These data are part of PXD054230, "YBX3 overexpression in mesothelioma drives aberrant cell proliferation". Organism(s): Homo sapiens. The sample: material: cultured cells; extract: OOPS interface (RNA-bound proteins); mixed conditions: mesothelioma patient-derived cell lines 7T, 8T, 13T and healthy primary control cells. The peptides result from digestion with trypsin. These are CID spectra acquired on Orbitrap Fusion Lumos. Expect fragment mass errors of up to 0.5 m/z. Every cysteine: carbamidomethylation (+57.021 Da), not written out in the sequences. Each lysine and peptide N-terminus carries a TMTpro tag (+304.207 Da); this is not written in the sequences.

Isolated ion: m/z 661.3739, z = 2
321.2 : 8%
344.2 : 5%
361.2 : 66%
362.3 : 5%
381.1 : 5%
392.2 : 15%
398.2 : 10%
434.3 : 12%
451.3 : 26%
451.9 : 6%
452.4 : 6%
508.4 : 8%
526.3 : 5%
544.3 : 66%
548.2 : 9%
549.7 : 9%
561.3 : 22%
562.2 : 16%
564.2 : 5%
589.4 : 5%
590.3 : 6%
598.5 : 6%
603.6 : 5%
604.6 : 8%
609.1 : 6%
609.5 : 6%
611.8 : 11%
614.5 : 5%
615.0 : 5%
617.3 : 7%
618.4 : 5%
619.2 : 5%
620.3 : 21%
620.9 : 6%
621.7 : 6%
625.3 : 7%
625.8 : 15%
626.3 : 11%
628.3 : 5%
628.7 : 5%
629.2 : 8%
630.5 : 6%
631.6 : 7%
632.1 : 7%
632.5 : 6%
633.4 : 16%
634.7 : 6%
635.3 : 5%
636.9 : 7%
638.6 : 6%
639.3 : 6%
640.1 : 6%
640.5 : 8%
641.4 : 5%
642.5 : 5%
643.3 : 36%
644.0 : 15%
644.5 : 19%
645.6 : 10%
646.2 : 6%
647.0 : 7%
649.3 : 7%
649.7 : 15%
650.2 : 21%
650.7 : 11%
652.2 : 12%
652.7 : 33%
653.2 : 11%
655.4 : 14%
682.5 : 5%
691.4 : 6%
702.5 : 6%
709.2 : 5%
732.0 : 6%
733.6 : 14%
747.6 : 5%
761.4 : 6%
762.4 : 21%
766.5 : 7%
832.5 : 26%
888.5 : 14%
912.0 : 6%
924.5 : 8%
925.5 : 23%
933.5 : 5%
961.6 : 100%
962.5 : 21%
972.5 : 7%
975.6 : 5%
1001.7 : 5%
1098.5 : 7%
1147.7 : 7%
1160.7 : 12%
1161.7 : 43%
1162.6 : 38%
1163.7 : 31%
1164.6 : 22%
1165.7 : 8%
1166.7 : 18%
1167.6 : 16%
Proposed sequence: ESVLVEWR
Chance of being right: 0.95
Lower-ranked matches: -
Modified residues: only the fixed ones
Monoisotopic mass: 1320.7362 Da
Error: -2.3 ppm
Share of listed intensity explained: 26%
Bond coverage: 6 of 7
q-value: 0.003
Protein's organism: Homo sapiens
Interpreted peaks: y2-NH3 (344.2); y2 (361.2); y2 isotope (362.3); b1 (434.3); y4 (589.4); b3 (620.3); p-H2O^2+ (652.7); y5 (702.5); b4 (733.6); b5 (832.5); y7 (888.5); b6 (961.6); b6 isotope (962.5); b7 (1147.7)